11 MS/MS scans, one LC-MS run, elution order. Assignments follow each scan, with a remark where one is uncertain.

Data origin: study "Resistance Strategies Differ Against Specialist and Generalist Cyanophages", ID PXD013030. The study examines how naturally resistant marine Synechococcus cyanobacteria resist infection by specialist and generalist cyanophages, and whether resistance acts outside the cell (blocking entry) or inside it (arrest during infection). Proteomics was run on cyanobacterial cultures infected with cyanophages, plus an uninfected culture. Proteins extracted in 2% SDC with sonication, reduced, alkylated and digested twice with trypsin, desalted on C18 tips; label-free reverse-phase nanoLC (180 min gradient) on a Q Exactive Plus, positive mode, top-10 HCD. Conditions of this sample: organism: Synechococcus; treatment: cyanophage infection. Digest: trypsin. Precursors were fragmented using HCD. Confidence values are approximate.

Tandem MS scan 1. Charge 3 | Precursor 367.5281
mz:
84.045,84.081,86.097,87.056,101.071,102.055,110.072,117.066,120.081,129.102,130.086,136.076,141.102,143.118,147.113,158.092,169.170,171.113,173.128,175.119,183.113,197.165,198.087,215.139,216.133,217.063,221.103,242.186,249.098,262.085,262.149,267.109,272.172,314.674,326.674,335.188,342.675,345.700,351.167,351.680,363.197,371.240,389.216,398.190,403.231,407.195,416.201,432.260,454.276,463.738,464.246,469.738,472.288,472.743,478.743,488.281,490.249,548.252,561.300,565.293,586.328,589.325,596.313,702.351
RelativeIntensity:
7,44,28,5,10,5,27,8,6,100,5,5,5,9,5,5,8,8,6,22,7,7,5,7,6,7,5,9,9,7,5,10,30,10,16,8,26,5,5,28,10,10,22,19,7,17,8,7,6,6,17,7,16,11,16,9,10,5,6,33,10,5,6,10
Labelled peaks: y1 = 175.119, y2 = 262.149, y3 = 363.197, y4 = 464.246, y5 = 565.293, y6 = 702.351, y6²⁺ = 351.680, y7²⁺ = 416.201, y8²⁺ = 472.743, y1-NH3 = 158.092, y6-H2O²⁺ = 342.675, y7-H2O²⁺ = 407.195, a1 = 129.102, a2 = 242.186, EH-H2O internal = 249.098, EH internal = 267.109, immonium E-H2O = 84.045, immonium L/I = 86.097, immonium E = 102.055, immonium H = 110.072
Proposed peptide: (+57.02)-VLEHTTTSR
Est. probability: 85%
Error: +0.3 ppm
Backbone bonds with an ion: 8 of 8
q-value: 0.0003

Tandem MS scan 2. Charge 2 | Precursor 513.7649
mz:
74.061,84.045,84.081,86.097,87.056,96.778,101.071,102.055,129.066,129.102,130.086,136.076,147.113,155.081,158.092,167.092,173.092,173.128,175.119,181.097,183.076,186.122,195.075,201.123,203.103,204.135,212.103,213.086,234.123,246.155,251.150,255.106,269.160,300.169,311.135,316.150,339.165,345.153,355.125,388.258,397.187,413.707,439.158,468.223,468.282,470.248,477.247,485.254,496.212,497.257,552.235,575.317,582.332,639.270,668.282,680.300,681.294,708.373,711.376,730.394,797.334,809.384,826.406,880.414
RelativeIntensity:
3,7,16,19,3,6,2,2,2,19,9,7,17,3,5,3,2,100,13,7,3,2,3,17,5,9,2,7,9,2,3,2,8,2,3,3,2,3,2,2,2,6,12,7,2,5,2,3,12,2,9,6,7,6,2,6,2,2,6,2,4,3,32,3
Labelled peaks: y1 = 147.113, y3 = 388.258, y4 = 582.332, y5 = 711.376, y6 = 826.406, y6²⁺ = 413.707, y7²⁺ = 470.248, b2 = 201.123, b3 = 316.150, b5 = 639.270, b7 = 880.414, y1-H2O = 129.102, y1-NH3 = 130.086, y6-NH3 = 809.384, b5-H2O²⁺ = 311.135, a2 = 173.128, DEH(+57.02) internal = 439.158, immonium E-H2O = 84.045, immonium K-NH3 = 84.081, immonium L/I = 86.097, immonium Q = 101.071, immonium E = 102.055
Proposed peptide: SIDEH(+57.02)IQK
Est. probability: 75%

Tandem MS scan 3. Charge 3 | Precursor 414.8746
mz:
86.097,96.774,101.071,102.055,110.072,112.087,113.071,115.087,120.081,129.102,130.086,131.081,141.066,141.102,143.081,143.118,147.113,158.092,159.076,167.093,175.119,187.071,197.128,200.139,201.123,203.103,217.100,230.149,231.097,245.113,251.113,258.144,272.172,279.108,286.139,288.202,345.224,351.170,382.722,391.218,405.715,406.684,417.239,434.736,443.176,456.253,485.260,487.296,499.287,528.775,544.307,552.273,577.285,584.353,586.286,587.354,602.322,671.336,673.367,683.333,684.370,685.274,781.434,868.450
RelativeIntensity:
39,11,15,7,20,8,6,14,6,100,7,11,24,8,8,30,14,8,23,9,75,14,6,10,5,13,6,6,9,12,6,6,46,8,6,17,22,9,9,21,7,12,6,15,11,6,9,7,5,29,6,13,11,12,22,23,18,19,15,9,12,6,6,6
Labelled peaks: y1 = 175.119, y3 = 417.239, y5 = 587.354, y6 = 781.434, y6²⁺ = 391.218, y7 = 868.450, y7²⁺ = 434.736, y8²⁺ = 485.260, y9²⁺ = 528.775, y10²⁺ = 586.286, b2 = 187.071, y1-NH3 = 158.092, y10-H2O²⁺ = 577.285, a2 = 159.076, immonium L/I = 86.097, immonium E = 102.055, immonium H = 110.072, immonium R-NH3 = 112.087
Proposed peptide: ADSTSH(+57.02)GIIER
Est. probability: 75%

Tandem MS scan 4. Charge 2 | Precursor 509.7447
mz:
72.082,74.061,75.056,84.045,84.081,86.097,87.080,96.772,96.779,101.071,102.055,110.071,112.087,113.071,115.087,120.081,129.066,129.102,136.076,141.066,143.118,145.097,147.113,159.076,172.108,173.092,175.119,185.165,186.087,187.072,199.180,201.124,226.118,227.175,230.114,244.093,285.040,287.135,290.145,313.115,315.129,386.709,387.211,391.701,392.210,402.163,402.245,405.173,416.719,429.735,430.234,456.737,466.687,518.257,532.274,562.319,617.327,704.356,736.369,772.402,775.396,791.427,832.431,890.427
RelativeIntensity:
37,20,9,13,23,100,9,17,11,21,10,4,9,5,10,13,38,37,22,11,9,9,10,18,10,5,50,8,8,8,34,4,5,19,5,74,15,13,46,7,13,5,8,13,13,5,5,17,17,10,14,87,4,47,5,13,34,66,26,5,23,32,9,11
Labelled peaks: y1 = 175.119, y2 = 290.145, y3 = 405.173, y4 = 518.257, y5 = 617.327, y6 = 704.356, y7 = 775.396, y8 = 890.427, b2 = 129.066, b3 = 244.093, b4 = 315.129, b5 = 402.163, a2 = 101.071, a4 = 287.135, AS-H2O internal = 141.066, AS internal = 159.076, DA internal = 187.072, immonium V = 72.082, immonium L/I = 86.097, immonium R-NH3 = 112.087
Proposed peptide: AGDASVLDDR
Est. probability: 99%
Error: +2.1 ppm
Backbone bonds with an ion: 8 of 9
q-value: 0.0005

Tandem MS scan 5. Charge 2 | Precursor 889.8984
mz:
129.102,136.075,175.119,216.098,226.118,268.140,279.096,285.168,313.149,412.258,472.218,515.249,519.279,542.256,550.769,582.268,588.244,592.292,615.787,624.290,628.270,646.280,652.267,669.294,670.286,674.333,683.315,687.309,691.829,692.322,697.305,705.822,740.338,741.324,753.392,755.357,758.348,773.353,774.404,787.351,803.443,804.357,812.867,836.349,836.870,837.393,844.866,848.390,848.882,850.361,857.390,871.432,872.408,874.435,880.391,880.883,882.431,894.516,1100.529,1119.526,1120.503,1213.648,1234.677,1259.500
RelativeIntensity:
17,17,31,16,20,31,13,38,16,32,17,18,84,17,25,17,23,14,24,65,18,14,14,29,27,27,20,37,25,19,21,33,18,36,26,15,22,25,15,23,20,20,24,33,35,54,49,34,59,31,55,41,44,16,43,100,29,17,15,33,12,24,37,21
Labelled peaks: y10 = 1259.500, b2 = 285.168, b4 = 519.279, b6 = 753.392, b7 = 882.431, b8²⁺ = 515.249, b9 = 1100.529, b9²⁺ = 550.769, b10²⁺ = 624.290, b11²⁺ = 705.822, b12²⁺ = 787.351, b13²⁺ = 844.866, b2-NH3 = 268.140, b9-NH3²⁺ = 542.256, b11-NH3²⁺ = 697.305, b13-NH3²⁺ = 836.349, p-CH4SO²⁺ = 857.390, p-H2O²⁺ = 880.391, p-NH3²⁺ = 880.883, PHEFA internal = 582.268, immonium Y = 136.075
Proposed peptide: QRPHPHEFAM(+15.99)YYDA picked at isotope +1
Est. probability: 90%
Backbone bonds with an ion: 10 of 13
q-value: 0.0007

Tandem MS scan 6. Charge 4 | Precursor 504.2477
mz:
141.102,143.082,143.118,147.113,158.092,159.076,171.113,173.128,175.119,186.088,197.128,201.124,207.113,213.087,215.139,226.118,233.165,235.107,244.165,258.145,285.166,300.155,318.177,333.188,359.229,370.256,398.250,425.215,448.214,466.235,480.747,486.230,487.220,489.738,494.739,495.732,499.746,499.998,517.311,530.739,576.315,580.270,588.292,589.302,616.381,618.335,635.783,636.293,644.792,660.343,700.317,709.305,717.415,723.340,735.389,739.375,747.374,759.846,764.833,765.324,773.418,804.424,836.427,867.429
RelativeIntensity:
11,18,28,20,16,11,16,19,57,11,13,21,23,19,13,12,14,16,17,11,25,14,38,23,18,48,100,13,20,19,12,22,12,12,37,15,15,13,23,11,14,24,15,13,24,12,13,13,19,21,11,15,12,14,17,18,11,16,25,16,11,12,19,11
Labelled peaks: y1 = 175.119, y3 = 333.188, y4 = 448.214, y5 = 576.315, y6 = 739.375, y7 = 867.429, y9²⁺ = 580.270, y10²⁺ = 644.792, y11²⁺ = 709.305, y12²⁺ = 759.846, b3 = 285.166, b4 = 398.250, y1-NH3 = 158.092, y7-H2O²⁺ = 425.215, y8-H2O²⁺ = 489.738, y10-H2O²⁺ = 635.783, y11-H2O²⁺ = 700.317, b8-H2O = 836.427, a4 = 370.256, p-NH3⁴⁺ = 499.746, p-NH3⁴⁺ M+1 = 499.998
Proposed peptide: RAGIPTEEYEQYKDGTR picked at isotope +1
Est. probability: 99%
Backbone bonds with an ion: 12 of 16
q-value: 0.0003

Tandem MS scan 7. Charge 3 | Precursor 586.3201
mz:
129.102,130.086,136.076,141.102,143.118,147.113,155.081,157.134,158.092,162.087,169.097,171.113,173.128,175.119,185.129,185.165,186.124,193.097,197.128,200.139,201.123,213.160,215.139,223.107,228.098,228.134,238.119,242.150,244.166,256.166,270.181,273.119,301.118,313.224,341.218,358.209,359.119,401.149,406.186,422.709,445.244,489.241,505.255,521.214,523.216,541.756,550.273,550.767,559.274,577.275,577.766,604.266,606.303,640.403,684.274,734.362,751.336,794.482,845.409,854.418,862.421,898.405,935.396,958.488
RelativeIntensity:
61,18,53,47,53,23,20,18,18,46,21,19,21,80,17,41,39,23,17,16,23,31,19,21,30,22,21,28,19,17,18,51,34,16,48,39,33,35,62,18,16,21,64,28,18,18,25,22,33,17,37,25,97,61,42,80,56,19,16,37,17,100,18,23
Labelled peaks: y1 = 175.119, y3 = 406.186, y4 = 505.255, y5 = 606.303, y6 = 734.362, y7 = 862.421, y10²⁺ = 559.274, b1 = 186.124, b5 = 640.403, b7 = 794.482, y1-NH3 = 158.092, y7-H2O²⁺ = 422.709, y10-H2O²⁺ = 550.273, y10-NH3²⁺ = 550.767, b2-H2O²⁺ = 141.102
Proposed peptide: (+57.02)-KLVLEPGTQQTVAC(+57.02)R
Est. probability: 60%
Lower-ranked matches: K(+57.02)LVLEPGTQQTVAC(+57.02)R 20%; KLVLE(+57.02)PGTQQTVAC(+57.02)R 5%

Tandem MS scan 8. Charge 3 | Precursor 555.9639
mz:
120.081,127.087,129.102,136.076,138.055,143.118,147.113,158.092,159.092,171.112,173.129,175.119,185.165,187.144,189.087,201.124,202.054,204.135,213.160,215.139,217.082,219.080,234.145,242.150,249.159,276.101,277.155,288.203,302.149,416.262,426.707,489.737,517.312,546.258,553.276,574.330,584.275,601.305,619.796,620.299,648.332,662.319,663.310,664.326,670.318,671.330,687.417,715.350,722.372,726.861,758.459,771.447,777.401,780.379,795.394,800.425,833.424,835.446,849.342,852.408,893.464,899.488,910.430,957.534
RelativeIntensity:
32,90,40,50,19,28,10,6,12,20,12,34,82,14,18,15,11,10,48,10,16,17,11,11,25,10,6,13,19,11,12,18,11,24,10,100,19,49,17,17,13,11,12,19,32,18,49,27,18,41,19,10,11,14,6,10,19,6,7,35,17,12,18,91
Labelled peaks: y1 = 175.119, y7 = 601.305, y8 = 715.350, y9 = 852.408, y9²⁺ = 426.707, y12²⁺ = 584.275, y13²⁺ = 619.796, y14²⁺ = 670.318, y15²⁺ = 726.861, b2 = 213.160, y1-NH3 = 158.092, a2 = 185.165, y13²⁺ M+1 = 620.299
Proposed peptide: LVITASEVHNPASGGGR picked at isotope +1
Est. probability: 99%
Backbone bonds with an ion: 8 of 16
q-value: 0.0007

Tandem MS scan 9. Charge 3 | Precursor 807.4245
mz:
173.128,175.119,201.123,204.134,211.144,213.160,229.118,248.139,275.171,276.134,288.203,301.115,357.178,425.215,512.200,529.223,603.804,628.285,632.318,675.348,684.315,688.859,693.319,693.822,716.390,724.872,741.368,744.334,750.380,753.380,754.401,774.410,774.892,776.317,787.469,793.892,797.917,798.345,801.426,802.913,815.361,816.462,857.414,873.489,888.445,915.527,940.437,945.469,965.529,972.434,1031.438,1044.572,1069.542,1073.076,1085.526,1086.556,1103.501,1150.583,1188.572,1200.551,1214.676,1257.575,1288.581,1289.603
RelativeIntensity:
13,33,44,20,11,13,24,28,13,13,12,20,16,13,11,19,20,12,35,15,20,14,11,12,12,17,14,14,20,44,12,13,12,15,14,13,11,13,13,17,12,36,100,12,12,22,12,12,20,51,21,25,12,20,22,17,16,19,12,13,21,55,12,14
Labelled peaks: y2 = 204.134, y3 = 275.171, y10 = 816.462, y11 = 915.527, y12 = 1044.572, y14 = 1214.676, y20²⁺ = 965.529, y22²⁺ = 1073.076, b2 = 276.134, b5 = 628.285, b6 = 741.368, b9 = 1069.542, b10²⁺ = 603.804, b11²⁺ = 632.318, b12²⁺ = 688.859, b13²⁺ = 753.380, b14²⁺ = 802.913, b17²⁺ = 888.445, a2 = 248.139, p-H2O³⁺ = 801.426
Proposed peptide: (+57.02)-AFSQHLLNTHGIEVGGGLGSLAGK
Est. probability: 50%

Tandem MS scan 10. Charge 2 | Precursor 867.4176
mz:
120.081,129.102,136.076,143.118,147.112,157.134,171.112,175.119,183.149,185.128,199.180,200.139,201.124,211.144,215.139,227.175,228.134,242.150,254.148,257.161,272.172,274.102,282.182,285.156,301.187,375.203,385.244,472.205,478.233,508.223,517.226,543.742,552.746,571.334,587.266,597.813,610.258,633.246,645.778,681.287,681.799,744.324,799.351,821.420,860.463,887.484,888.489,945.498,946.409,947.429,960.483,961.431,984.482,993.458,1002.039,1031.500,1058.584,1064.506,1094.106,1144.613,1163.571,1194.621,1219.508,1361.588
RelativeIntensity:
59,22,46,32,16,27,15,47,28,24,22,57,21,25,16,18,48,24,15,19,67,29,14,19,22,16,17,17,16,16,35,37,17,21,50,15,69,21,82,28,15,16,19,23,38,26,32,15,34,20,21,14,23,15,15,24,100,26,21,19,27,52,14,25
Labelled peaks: b5 = 587.266, b7 = 799.351, b8 = 946.409, b11 = 1219.508, b13 = 1361.588, y3-H2O = 242.150, a2 = 171.112, immonium F = 120.081
Proposed peptide: TPTTE(+57.02)PDFSADAALIGA
Est. probability: 15%
Lower-ranked matches: (+57.02)-TPTTEPDFSADAALIGA 10%

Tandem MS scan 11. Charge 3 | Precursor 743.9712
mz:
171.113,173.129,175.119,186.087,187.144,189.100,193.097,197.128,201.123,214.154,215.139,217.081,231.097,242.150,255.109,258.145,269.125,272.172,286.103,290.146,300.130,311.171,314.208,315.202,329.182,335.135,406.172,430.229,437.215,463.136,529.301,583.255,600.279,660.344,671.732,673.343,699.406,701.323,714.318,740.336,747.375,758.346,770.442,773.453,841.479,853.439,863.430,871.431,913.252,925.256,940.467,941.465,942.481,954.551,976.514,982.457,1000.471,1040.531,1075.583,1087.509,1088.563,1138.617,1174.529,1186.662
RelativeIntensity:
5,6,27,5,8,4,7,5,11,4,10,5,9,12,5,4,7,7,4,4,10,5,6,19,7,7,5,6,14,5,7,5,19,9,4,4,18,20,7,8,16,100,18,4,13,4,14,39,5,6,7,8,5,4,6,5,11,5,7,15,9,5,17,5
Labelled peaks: y1 = 175.119, y2 = 290.146, y3 = 437.215, y4 = 600.279, y5 = 701.323, y6 = 758.346, y7 = 871.431, y8 = 1000.471, y9 = 1087.509, y10 = 1174.529, b3 = 242.150, b4 = 329.182, y4-NH3 = 583.255, y6-H2O = 740.336, y8-H2O = 982.457, b4-H2O = 311.171, a3 = 214.154, GI internal = 171.113, IS-CO internal = 173.129, IS internal = 201.123, SE internal = 217.081, GIS internal = 258.145
Proposed peptide: AGISAGDC(+57.02)ASLSSEIGTYFDR and an iron(III) ion in place of three protons (+52.911 Da), position not fixed by the fragments
Est. probability: 90%